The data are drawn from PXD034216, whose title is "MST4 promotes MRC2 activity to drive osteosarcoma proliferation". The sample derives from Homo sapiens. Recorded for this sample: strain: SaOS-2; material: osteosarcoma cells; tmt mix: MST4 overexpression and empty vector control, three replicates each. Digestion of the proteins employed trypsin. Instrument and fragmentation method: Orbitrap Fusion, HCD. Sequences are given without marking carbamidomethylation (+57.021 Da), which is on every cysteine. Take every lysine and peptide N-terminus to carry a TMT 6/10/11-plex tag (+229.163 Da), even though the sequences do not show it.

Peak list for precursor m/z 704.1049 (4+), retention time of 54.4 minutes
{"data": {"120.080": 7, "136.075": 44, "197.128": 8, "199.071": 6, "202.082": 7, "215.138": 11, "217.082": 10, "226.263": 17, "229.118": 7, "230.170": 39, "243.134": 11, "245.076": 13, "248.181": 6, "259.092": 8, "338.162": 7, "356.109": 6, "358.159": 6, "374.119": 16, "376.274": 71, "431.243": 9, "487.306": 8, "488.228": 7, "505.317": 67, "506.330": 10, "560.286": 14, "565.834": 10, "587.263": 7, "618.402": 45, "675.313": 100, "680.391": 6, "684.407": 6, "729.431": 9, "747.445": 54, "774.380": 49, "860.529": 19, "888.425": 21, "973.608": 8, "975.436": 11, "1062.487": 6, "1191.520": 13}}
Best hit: SNEDVNSSELDEEYLIELEK
Estimated confidence: confident
Chemical formula: C115[13C]8H195N25[15N]2O47 | Monoisotopic mass: 2812.3908 Da | Precursor error: -0.1 ppm | Explained intensity: 87% | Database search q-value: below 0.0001 | Protein: Tetratricopeptide repeat protein 1 (TTC1, Q99614) | Species: Homo sapiens | Measured neutral mass: 2812.390 Da | Residues whose order the peaks leave open: S1-N2, L10-Y14
Assigned peaks: 376.274 is y1, 505.317 is y2, 618.402 is y3, 747.445 is y4, 860.529 is y5, 973.608 is y6, 487.306 is y6^2+, 431.243 is b2, 560.286 is b3, 675.313 is b4, 774.380 is b5, 888.425 is b6, 1062.487 is b8, 1191.520 is b9, 729.431 is y4-H2O, 199.071 is int. SE-H2O, 202.082 is int. NS, 215.138 is int. EL-CO, 217.082 is int. SE, 229.118 is int. LD, 243.134 is int. EL, 245.076 is int. ED, 259.092 is int. EE, 356.109 is int. DEE-H2O, 358.159 is int. ELD, 374.119 is int. DEE, 136.075 is imm. Y, 230.170 is cleaved tag